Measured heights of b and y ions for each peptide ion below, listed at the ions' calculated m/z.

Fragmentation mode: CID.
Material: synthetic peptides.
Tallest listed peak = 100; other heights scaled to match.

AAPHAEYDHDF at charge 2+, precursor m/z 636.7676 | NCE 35
281.113 1 y2
377.193 2 b4
418.172 3 y3
448.230 3 b5
496.715 6 b9^2
517.204 4 y8^2
533.199 2 y4
554.228 17 b10^2
565.731 100 y9^2
577.273 4 b6
601.249 4 y10^2
696.262 3 y5
740.336 2 b7
825.305 5 y6
855.363 3 b8
896.342 11 y7
992.422 1 b9
1033.401 2 y8
1130.454 2 y9

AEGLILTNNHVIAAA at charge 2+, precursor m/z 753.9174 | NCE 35
232.129 2 y3
258.108 3 b3
345.213 1 y4
371.193 6 b4
444.282 5 y5
455.741 2 y9^2
484.277 10 b5
512.283 2 y10^2
532.280 3 b10^2
568.825 3 y11^2
581.341 2 y6
581.814 18 b11^2
597.361 12 b6
625.367 4 y12^2
638.356 27 b12^2
653.878 24 y13^2
673.875 42 b13^2
695.383 19 y7
698.408 7 b7
709.394 100 b14^2
718.399 14 y14^2
809.426 10 y8
812.451 2 b8
910.474 22 y9
1023.558 24 y10
1063.553 5 b10
1136.642 10 y11
1162.621 8 b11
1275.706 22 b12
1306.748 1 y13
1346.743 2 b13

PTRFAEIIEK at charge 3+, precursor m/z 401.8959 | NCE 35
147.113 17 y1
195.123 2 y3^2
199.108 8 b2
251.642 6 b4^2
276.155 10 y2
287.161 14 b5^2
316.187 2 y5^2
351.682 46 b6^2
355.209 7 b3
389.239 33 y3
408.224 24 b7^2
425.239 2 y7^2
464.766 15 b8^2
502.324 33 y4
503.290 45 y8^2
529.287 14 b9^2
553.814 100 y9^2
573.314 14 b5
631.366 10 y5
702.403 27 y6
815.441 30 b7
928.525 6 b8

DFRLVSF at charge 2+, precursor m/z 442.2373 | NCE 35
166.086 29 y1
253.118 85 y2
263.103 4 b2
352.187 4 y3
359.698 5 b6^2
384.724 1 y6^2
419.204 11 b3
465.271 3 y4
532.288 6 b4
621.372 9 y5
631.356 100 b5
718.388 39 b6

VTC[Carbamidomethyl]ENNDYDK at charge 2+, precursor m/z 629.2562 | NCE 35
201.123 5 b2
262.140 6 y2
361.154 2 b3
425.203 9 y3
490.197 4 b4
529.198 100 y8^2
540.230 8 y4
579.722 42 y9^2
604.240 3 b5
654.273 6 y5
718.282 2 b6
768.316 19 y6
833.309 5 b7
897.358 23 y7
996.373 4 b8
1057.389 46 y8
1111.400 8 b9
1158.437 4 y9

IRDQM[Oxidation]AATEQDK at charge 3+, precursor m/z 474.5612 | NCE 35
262.140 3 y2
270.192 3 b2
310.648 13 y5^2
330.660 53 b5^2
346.167 8 y6^2
366.179 50 b6^2
381.685 3 y7^2
385.219 8 b3
390.198 5 y3
401.697 95 b7^2
452.221 22 b8^2
455.203 7 y8^2
513.278 12 b4
516.743 5 b9^2
519.241 20 y4
576.745 2 y10^2
580.772 3 b10^2
620.289 100 y5
638.285 12 b11^2
660.313 8 b5
691.326 37 y6
731.350 8 b6
762.363 13 y7
802.388 5 b7

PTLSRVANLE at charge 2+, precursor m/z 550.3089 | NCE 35
199.108 12 b2
261.145 22 y2
278.166 1 b5^2
312.192 4 b3
327.700 1 b6^2
363.219 5 b7^2
375.187 14 y3
394.717 2 y7^2
399.224 6 b4
420.240 69 b8^2
446.225 12 y4
451.259 11 y8^2
476.782 100 b9^2
501.783 21 y9^2
545.293 3 y5
555.325 6 b5
654.393 26 b6
701.394 12 y6
725.430 58 b7
788.426 34 y7
839.473 55 b8
901.510 64 y8
952.557 19 b9
1002.558 19 y9

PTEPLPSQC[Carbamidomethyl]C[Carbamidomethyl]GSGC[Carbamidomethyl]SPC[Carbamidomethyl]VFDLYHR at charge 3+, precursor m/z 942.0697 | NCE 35
328.150 3 b3
425.203 1 b4
475.241 3 y3
538.287 8 b5
588.325 6 y4
603.790 7 y9^2
647.306 3 y10^2
703.352 3 y5
722.372 1 b7
755.832 1 y12^2
799.348 1 y13^2
827.859 3 y14^2
850.421 8 y6
907.874 2 y15^2
949.489 1 y7
987.889 5 y16^2
1051.919 1 y17^2
1095.435 3 y18^2
1109.520 1 y8
1143.961 71 y19^2
1200.503 3 y20^2
1206.572 8 y9
1227.513 1 b11
1249.029 100 y21^2
1293.604 2 y10
1313.551 11 y22^2
1314.545 3 b12
1325.545 2 b23^2
1364.075 6 y23^2
1618.629 2 b15

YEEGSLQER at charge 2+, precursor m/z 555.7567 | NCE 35
175.119 2 y1
293.113 71 b2
304.162 12 y2
316.672 2 y5^2
409.704 5 y7^2
422.156 22 b3
432.220 20 y3
474.225 3 y8^2
479.177 6 b4
545.304 17 y4
566.209 3 b5
632.336 14 y5
679.293 5 b6
689.358 64 y6
807.352 4 b7
818.400 100 y7
936.395 3 b8
947.443 7 y8

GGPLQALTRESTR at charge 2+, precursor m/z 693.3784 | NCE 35
212.103 15 b3
276.167 8 y2
325.187 18 b4
363.199 82 y3
431.741 5 y7^2
447.761 3 b9^2
453.246 11 b5
467.259 13 y8^2
492.241 41 y4
512.283 3 b10^2
524.283 15 b6
531.289 15 y9^2
555.799 8 b11^2
587.831 16 y10^2
606.323 8 b12^2
636.357 30 y11^2
637.367 30 b7
648.342 15 y5
664.868 43 y12^2
738.414 3 b8
749.390 8 y6
862.474 11 y7
894.516 33 b9
933.511 13 y8
1023.558 100 b10
1061.570 3 y9
1110.590 28 b11
1211.638 44 b12

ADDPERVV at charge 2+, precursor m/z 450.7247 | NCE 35
187.071 25 b2
217.155 13 y2
300.179 27 y5^2
302.098 64 b3
342.651 2 b6^2
357.693 63 y6^2
373.256 9 y3
392.185 49 b7^2
399.151 4 b4
415.206 3 y7^2
502.298 9 y4
528.194 3 b5
599.351 100 y5
684.295 11 b6
714.378 47 y6
783.363 26 b7
829.405 2 y7

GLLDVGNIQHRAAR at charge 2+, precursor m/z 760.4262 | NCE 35
317.193 2 y3
399.224 2 b4
426.252 1 y7^2
473.294 1 y4
483.273 1 y8^2
511.784 2 y9^2
561.318 100 y10^2
602.333 2 b11^2
610.353 4 y5
618.831 3 y11^2
637.852 1 b12^2
673.370 4 b13^2
675.373 2 y12^2
731.916 2 y13^2
738.412 5 y6
965.539 2 y8
1022.560 1 y9
1047.558 1 b10
1203.659 2 b11
1345.734 6 b13